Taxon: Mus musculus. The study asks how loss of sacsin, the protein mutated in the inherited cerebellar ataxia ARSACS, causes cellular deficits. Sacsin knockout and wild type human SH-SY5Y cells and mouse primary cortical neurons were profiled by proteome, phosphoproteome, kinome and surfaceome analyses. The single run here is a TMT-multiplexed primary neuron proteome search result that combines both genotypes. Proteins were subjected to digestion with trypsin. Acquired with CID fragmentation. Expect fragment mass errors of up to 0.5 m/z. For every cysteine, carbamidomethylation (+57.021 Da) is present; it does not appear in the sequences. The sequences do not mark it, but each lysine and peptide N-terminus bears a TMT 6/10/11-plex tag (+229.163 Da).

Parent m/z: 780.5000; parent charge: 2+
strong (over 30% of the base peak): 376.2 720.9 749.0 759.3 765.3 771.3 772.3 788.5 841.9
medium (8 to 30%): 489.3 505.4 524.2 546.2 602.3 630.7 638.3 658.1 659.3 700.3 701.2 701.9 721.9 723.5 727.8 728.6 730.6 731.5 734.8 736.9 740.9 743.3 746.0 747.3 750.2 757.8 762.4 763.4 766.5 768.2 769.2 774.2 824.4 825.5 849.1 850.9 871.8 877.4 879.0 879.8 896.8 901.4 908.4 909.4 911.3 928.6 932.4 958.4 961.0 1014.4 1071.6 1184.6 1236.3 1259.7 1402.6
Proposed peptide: ASASLLWLLK
P(correct): 99%
Precursor error: +0.1 ppm
Explained intensity: 24%
Bond coverage: 7 of 9
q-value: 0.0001
Protein match: Adenylate cyclase type 2 (Adcy2, Q80TL1)
Protein positions: 657-666
Observed mass: 1558.985 Da
Stretches of unproven order: S2-S4
Marked peaks:
376.2 y1
489.3 y2
546.2 b4
602.3 y3
659.3 b5
771.3 p-H2O²⁺
788.5 y4
901.4 y5
958.4 b7
1071.6 b8
1184.6 b9
1259.7 y9